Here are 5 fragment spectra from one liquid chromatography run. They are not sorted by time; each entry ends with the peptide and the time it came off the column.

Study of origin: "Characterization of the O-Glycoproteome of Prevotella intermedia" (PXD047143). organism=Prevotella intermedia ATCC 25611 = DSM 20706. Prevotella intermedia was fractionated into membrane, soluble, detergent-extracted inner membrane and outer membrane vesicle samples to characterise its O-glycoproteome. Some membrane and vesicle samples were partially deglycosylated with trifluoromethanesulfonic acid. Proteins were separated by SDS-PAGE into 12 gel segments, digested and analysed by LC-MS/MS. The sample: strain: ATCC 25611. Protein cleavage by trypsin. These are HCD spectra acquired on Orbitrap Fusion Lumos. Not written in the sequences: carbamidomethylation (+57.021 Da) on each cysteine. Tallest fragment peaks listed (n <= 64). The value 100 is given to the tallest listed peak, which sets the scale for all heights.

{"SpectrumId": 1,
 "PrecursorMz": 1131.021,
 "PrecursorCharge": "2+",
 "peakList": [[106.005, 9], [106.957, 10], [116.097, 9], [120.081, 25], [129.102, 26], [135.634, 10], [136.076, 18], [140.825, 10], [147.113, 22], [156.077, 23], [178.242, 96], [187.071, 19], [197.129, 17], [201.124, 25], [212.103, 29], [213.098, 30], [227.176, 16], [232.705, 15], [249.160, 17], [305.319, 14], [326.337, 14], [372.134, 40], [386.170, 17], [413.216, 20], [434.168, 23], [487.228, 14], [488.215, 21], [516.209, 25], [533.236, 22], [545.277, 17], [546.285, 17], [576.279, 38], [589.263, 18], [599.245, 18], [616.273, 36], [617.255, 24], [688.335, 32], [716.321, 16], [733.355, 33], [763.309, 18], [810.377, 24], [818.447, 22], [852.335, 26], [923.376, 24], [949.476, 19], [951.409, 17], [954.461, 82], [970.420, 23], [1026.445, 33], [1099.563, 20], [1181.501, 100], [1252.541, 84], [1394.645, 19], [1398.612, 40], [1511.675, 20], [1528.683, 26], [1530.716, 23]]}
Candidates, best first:
* VTFGDNVYIAPNCSFYTVGH (0.99)
Assigned peaks: 120.081 is Imm-F, 136.076 is Imm-Y, 156.077 is y1+, 201.124 is b2+, 213.098 is y2+, 372.134 is PNC internal, 386.170 is GDNV internal, 413.216 is y4+, 434.168 is FGDN internal, 576.279 is y5+, 616.273 is b6-H2O+, 617.255 is b6-NH3+, 716.321 is b7-NH3+, 733.355 is b7+, 810.377 is y7+, 970.420 is y8+, 1181.501 is y10+, 1252.541 is y11+, 1511.675 is y13-NH3+, 1528.683 is y13+
RT (min): 48.5

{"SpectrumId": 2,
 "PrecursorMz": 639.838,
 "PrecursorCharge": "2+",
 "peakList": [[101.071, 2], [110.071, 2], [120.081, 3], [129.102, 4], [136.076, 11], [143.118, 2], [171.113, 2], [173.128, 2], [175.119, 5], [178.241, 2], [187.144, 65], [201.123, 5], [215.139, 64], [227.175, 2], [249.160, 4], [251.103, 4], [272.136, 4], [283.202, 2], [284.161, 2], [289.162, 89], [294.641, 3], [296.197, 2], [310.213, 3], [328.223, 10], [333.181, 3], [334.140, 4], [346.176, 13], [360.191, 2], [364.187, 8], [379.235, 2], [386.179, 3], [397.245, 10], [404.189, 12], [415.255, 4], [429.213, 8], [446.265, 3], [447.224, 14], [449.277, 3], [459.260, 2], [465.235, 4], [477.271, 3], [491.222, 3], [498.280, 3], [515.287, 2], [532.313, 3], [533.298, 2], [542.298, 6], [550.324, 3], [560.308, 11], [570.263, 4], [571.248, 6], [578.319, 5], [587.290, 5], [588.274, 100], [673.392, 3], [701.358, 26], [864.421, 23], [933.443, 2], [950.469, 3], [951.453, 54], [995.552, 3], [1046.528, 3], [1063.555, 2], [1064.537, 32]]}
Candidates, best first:
* TLLSYIPSN[+0.9840]NR (0.99)
Assigned peaks: 136.076 is Imm-Y, 173.128 is LS-CO internal, 175.119 is y1+, 187.144 is a2+, 201.123 is LS internal, 215.139 is b2+, 227.175 is LL internal, 251.103 is SY internal, 272.136 is y2-NH3+, 289.162 is y2+, 294.641 is y5++, 310.213 is b3-H2O+, 328.223 is b3+, 346.176 is LSY-H2O internal, 364.187 is LSY internal, 386.179 is y3-H2O+, 397.245 is b4-H2O+, 404.189 is y3+, 415.255 is b4+, 477.271 is LLSY internal, 491.222 is y4+, 550.324 is a5+, 560.308 is b5-H2O+, 570.263 is y5-H2O+, 571.248 is y5-NH3+, 578.319 is b5+, 588.274 is y5+, 673.392 is b6-H2O+, 701.358 is y6+, 864.421 is y7+, 933.443 is y8-H2O+, 951.453 is y8+, 1046.528 is y9-H2O+, 1064.537 is y9+
RT (min): 40.4

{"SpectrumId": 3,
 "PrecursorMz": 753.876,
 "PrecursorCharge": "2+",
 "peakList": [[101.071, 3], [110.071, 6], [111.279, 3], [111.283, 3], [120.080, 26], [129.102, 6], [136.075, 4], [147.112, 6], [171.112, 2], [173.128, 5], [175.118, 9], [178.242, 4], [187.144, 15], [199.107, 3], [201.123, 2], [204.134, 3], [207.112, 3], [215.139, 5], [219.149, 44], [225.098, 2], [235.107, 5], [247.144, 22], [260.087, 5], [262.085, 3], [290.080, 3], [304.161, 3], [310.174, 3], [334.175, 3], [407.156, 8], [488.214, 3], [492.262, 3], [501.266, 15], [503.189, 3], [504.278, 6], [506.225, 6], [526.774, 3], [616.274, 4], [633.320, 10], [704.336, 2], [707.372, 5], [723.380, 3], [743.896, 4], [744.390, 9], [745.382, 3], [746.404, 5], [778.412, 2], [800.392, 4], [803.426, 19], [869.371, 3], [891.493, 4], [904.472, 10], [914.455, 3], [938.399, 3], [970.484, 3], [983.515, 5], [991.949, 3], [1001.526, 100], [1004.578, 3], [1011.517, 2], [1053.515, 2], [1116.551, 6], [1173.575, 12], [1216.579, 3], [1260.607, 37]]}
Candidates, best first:
* VFSGDPTGIETVER (0.99)
Assigned peaks: 120.080 is Imm-F, 171.112 is GI internal, 173.128 is TV-CO internal, 175.118 is y1+, 199.107 is PT internal, 201.123 is TV internal, 207.112 is FS-CO internal, 219.149 is a2+, 235.107 is FS internal, 247.144 is b2+, 260.087 is SGD internal, 304.161 is y2+, 334.175 is b3+, 407.156 is FSGD internal, 488.214 is b5-H2O+, 492.262 is y9-H2O++, 501.266 is y9++, 504.278 is y4+, 506.225 is b5+, 633.320 is y5+, 746.404 is y6+, 803.426 is y7+, 904.472 is y8+, 983.515 is y9-H2O+, 1001.526 is y9+, 1116.551 is y10+, 1173.575 is y11+, 1260.607 is y12+
RT (min): 35.1

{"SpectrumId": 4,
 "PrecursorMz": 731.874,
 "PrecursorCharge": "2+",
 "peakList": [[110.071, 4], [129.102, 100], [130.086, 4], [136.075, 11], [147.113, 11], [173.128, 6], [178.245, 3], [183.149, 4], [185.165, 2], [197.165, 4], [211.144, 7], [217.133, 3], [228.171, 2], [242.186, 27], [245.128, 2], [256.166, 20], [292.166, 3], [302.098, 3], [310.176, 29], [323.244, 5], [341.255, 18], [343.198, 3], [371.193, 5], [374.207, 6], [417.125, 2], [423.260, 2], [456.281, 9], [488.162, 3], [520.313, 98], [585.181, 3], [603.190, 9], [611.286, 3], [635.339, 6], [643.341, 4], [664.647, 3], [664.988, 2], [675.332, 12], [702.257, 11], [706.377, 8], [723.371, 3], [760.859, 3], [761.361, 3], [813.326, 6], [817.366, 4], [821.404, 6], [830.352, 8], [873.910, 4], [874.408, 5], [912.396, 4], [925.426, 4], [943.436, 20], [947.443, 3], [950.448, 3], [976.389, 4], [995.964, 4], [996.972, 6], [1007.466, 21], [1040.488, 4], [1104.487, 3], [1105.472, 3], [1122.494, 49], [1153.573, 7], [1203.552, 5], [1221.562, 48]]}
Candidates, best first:
* IKVN[+0.9840]GEDADPLYK (0.99)
Assigned peaks: 129.102 is y1-H2O+, 130.086 is y1-NH3+, 136.075 is Imm-Y, 147.113 is y1+, 183.149 is PL-CO internal, 211.144 is PL internal, 228.171 is KV internal, 242.186 is b2+, 292.166 is y2-H2O+, 302.098 is N[+0.9840]GE internal, 310.176 is y2+, 323.244 is b3-H2O+, 341.255 is b3+, 343.198 is KVN[+0.9840] internal, 374.207 is PLY internal, 417.125 is N[+0.9840]GED internal, 423.260 is y3+, 456.281 is b4+, 520.313 is y4+, 611.286 is y11++, 635.339 is y5+, 675.332 is y12++, 706.377 is y6+, 821.404 is y7+, 925.426 is b9-H2O+, 943.436 is b9+, 950.448 is y8+, 1007.466 is y9+, 1040.488 is b10+, 1104.487 is y10-H2O+, 1105.472 is y10-NH3+, 1122.494 is y10+, 1153.573 is b11+, 1203.552 is y11-H2O+, 1221.562 is y11+
RT (min): 30.8

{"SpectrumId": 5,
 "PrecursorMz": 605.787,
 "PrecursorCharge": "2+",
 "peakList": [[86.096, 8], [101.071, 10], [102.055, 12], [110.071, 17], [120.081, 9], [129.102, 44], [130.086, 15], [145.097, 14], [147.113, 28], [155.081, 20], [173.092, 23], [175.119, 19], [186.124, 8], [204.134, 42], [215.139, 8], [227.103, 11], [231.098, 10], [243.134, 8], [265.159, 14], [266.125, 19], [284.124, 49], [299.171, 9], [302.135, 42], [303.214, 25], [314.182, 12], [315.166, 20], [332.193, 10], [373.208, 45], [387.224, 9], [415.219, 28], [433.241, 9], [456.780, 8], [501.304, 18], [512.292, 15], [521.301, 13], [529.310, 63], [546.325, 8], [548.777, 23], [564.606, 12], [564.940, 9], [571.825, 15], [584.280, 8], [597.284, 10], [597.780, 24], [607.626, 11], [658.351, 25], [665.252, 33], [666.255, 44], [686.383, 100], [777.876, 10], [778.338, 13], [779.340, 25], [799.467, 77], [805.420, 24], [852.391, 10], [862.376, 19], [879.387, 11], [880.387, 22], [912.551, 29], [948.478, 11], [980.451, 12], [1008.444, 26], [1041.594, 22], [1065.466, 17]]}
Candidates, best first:
* DRDYDLTQGK (0.99)
Assigned peaks: 86.096 is Imm-L/I, 101.071 is Imm-Q, 129.102 is y1-H2O+, 130.086 is y1-NH3+, 147.113 is y1+, 186.124 is y2-H2O+, 204.134 is y2+, 314.182 is y3-H2O+, 315.166 is y3-NH3+, 332.193 is y3+, 433.241 is y4+, 546.325 is y5+, 665.252 is b5+, 778.338 is b6+, 879.387 is b7+
RT (min): 22.0